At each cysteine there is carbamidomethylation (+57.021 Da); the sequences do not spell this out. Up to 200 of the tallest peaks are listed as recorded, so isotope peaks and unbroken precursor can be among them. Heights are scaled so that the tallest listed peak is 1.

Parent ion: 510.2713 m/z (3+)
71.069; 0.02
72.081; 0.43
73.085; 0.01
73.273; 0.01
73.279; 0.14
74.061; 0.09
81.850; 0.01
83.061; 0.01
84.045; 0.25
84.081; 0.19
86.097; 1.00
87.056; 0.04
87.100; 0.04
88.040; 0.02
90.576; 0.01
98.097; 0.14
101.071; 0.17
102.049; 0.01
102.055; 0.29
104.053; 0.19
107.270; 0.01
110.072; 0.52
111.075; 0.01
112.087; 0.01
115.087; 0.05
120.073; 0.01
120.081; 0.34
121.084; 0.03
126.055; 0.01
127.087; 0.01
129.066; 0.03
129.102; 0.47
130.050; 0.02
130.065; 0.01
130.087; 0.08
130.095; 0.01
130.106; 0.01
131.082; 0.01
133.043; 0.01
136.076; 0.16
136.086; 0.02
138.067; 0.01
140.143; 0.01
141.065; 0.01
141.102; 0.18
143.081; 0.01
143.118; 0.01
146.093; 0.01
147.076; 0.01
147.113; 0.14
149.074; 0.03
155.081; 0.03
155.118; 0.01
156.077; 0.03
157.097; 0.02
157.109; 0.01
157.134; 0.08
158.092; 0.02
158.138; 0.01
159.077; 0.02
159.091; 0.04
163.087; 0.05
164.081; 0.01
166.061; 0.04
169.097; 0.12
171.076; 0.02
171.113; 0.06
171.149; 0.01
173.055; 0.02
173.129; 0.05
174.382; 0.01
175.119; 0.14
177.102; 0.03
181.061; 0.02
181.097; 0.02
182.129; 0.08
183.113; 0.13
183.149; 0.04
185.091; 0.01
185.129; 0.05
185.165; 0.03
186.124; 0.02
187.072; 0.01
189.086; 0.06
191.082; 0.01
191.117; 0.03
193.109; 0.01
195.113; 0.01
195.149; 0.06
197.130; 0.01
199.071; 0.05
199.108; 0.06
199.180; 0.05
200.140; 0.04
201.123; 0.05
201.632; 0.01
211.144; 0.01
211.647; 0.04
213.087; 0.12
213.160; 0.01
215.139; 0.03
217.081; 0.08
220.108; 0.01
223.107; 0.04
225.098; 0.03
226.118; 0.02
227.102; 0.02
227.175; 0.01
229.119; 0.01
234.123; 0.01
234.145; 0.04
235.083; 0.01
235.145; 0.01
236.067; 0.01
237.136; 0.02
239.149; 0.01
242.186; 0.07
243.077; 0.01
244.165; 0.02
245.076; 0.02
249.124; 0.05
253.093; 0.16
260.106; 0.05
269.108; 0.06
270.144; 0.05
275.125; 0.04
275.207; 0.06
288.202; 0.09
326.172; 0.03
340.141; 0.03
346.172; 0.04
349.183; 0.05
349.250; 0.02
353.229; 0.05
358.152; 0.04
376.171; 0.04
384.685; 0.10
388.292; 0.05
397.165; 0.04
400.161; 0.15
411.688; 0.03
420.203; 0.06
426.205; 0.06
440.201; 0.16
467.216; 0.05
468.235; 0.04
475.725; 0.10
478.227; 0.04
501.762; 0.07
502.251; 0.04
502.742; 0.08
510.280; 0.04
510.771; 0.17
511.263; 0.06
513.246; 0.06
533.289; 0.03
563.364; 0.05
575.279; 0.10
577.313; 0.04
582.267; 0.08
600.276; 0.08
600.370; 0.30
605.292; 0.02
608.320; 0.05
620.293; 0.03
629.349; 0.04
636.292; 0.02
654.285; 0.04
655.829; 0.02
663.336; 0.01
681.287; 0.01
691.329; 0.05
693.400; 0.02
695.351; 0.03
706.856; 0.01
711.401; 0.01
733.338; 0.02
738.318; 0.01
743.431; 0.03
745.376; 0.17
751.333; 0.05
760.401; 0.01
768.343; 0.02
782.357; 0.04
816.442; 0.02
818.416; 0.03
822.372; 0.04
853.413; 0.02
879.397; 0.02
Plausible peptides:
* DHFLSLSEPDIKK - confident
Mass error: -0.8 ppm
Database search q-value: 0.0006
Protein match: Inosine triphosphate pyrophosphatase (v1g163483, A7RWC9)
Precursor neutral mass: 1527.792 Da
Order taken from the database: D1-H2, S7-E8, P9-D10
Fragment ions: immonium L/I (86.097), immonium H (110.072), y1-18 (129.102), immonium F (120.081), y5 (600.370), immonium E (102.055), immonium E-18 (84.045), immonium K-17 (84.081), b2 (253.093), b3 (400.161), y1 (147.113), y1^2+ (74.061), b5-18 (582.267), b5 (600.276), y1-17 (130.087), b4 (513.246), y2 (275.207), y3 (388.292), immonium L/I isotope (87.100), int(PDI) (326.172), a2 (225.098), b6-18 (695.351), immonium F isotope (121.084), y7 (816.442), a1 (88.040), y6-18 (711.401), immonium H isotope (111.075), b2-18 (235.083)

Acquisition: The sample was obtained from Nematostella vectensis. The proteins underwent trypsin digestion. The data come from Q Exactive. Processing: isotope clusters collapsed and converted to charge 1; other peaks left as measured.